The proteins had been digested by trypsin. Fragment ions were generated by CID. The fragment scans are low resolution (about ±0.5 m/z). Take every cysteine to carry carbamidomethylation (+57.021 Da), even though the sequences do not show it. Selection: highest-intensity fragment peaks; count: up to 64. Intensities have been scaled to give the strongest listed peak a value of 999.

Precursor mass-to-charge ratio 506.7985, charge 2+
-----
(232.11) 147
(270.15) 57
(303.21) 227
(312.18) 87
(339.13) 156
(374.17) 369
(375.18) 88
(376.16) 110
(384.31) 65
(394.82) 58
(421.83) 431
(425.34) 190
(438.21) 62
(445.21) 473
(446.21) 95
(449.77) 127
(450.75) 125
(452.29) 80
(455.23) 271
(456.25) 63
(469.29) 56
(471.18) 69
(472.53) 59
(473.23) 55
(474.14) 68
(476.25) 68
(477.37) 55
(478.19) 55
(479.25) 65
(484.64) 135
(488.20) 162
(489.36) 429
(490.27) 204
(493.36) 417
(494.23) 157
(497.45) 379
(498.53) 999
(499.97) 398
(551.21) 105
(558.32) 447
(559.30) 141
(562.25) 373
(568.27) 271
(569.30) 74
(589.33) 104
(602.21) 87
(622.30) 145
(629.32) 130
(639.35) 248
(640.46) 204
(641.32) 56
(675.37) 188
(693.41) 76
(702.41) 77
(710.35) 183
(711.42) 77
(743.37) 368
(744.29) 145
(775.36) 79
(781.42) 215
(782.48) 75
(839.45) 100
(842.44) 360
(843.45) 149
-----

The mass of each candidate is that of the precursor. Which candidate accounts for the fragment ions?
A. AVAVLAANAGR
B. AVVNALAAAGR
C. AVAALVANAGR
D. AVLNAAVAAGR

Candidate B, AVVNALAAAGR. The b and y ions that match come to 9 for A, 17 for B, 8 for C and 11 for D.

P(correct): 99%
Ion assignments: 445.21 (y5) | 558.32 (y6) | 421.83 (y9^2+) | 497.45 (prec-H2O^2+) | 374.17 (y4) | 743.37 (y8) | 842.44 (y9) | 568.27 (b6) | 455.23 (b5) | 639.35 (b7) | 303.21 (y3) | 781.42 (b9) | 710.35 (b8) | 843.45 (y9 isotope) | 232.11 (y2) | 744.29 (y8 isotope) | 622.30 (b7-NH3) | 559.30 (y6 isotope) | 629.32 (y7) | 551.21 (b6-NH3) | 446.21 (y5 isotope) | 375.18 (y4 isotope) | 711.42 (b8 isotope) | 693.41 (b8-NH3) | 782.48 (b9 isotope) | 569.30 (b6 isotope) | 471.18 (y10^2+) | 384.31 (b4) | 456.25 (b5 isotope) | 438.21 (b5-NH3) | 270.15 (b3)